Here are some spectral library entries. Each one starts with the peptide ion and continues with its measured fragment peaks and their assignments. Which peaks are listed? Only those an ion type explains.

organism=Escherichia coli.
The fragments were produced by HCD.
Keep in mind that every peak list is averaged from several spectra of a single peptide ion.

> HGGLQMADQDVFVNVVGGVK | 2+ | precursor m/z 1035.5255
[147.113,45%] (y1)
[195.088,74%] (b2)
[228.135,23%] (internal GGL)
[229.155,81%] (y2-NH3)
[246.182,21%] (y2)
[252.109,32%] (b3)
[299.173,16%] (internal GLQ)
[303.204,29%] (y3)
[337.196,28%] (a4)
[360.226,100%] (y4)
[361.187,20%] (internal FVN)
[365.191,51%] (b4)
[459.293,66%] (y5)
[493.253,56%] (b5)
[558.362,22%] (y6)
[576.759,24%] (b11(2+))
[624.294,46%] (b6)
[650.294,39%] (b12(2+))
[672.407,64%] (y7)
[695.330,41%] (b7)
[699.829,20%] (b13(2+))
[806.381,55%] (b15(2+))
[810.356,57%] (b8)
[918.551,54%] (y9)
[1017.608,33%] (y10)
[1026.515,64%] (precursor-H2O(2+))
[1053.439,54%] (b10)
[1132.632,27%] (y11)
[1152.513,64%] (b11)
[1260.700,42%] (y12)
[1299.584,48%] (b12)
[1375.729,48%] (y13)
[1398.650,45%] (b13)
[1446.759,58%] (y14)
[1512.693,32%] (b14)
[1577.794,46%] (y15)
[1611.760,34%] (b15)
[1688.839,18%] (y16-NH3)
[1710.826,32%] (b16)
[1875.970,27%] (y18)
Match confidence: 0.99

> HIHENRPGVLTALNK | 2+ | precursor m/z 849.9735
[129.102,24%] (y1-H2O)
[130.086,6%] (y1-NH3)
[147.113,12%] (y1)
[223.155,100%] (a2)
[228.134,2%] (internal LN)
[243.145,4%] (y2-H2O)
[244.129,12%] (y2-NH3)
[251.150,81%] (b2)
[261.155,38%] (y2)
[267.108,4%] (internal HE)
[357.213,4%] (y3-NH3)
[370.198,27%] (b3-H2O)
[374.240,15%] (y3)
[388.209,5%] (b3)
[445.277,11%] (y4)
[517.252,6%] (b4)
[520.773,3%] (b9(2+))
[537.253,3%] (internal HENR)
[546.325,10%] (y5)
[577.315,6%] (b10(2+))
[618.833,5%] (b11-H2O(2+))
[627.838,11%] (b11(2+))
[631.293,3%] (b5)
[654.352,10%] (b12-H2O(2+))
[659.408,6%] (y6)
[663.357,30%] (b12(2+))
[716.389,8%] (y13-NH3(2+))
[719.899,19%] (b13(2+))
[724.901,36%] (y13(2+))
[759.402,3%] (a6)
[776.920,18%] (b14(2+))
[777.418,20%] (b14(2+) M+1)
[781.444,12%] (y14(2+))
[787.395,14%] (b6)
[840.967,11%] (precursor-H2O(2+))
[841.463,26%] (precursor-NH3(2+))
[912.551,11%] (y9)
[1012.542,4%] (a9)
[1040.538,7%] (b9)
[1068.652,3%] (y10)
[1125.627,5%] (a10)
[1153.621,9%] (b10)
[1182.695,15%] (y11)
[1236.659,4%] (b11-H2O)
[1254.670,5%] (b11)
[1294.714,4%] (y12-NH3)
[1297.713,7%] (a12)
[1311.738,17%] (y12)
[1325.707,12%] (b12)
[1410.794,12%] (a13)
[1430.785,4%] (y13-H2O)
[1431.772,14%] (y13-NH3)
[1438.791,15%] (b13)
[1448.796,64%] (y13)
[1552.832,3%] (b14)
[1553.825,5%] (b14 M+1)
[1561.881,4%] (y14)
Match confidence: 0.99

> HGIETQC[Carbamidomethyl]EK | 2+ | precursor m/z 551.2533
[102.056,7%] (Imm-E)
[110.072,100%] (Imm-H)
[129.103,24%] (y1-H2O)
[130.087,11%] (y1-NH3)
[133.043,10%] (Imm-C(cam))
[143.118,2%] (internal GI-CO)
[147.113,14%] (y1)
[167.093,8%] (a2)
[171.114,2%] (internal GI)
[195.088,44%] (b2)
[258.147,7%] (y2-H2O)
[262.086,3%] (internal C[Carbamidomethyl]E-CO)
[276.156,6%] (y2)
[290.081,5%] (internal C[Carbamidomethyl]E)
[290.163,10%] (b3-H2O)
[308.173,11%] (b3)
[324.659,3%] (b6-H2O(2+))
[436.188,18%] (y3)
[437.217,9%] (b4)
[520.255,5%] (b5-H2O)
[538.266,6%] (b5)
[542.250,6%] (precursor-H2O(2+))
[547.222,6%] (y4-NH3)
[564.245,5%] (y4)
[648.315,6%] (b6-H2O)
[665.294,14%] (y5)
[666.320,10%] (b6)
[776.327,5%] (y6-H2O)
[794.338,13%] (y6)
[798.363,3%] (a7)
[826.354,9%] (b7)
[907.421,12%] (y7)
[946.435,5%] (y8-H2O)
[955.402,7%] (b8)
[964.440,40%] (y8)
Match confidence: 0.99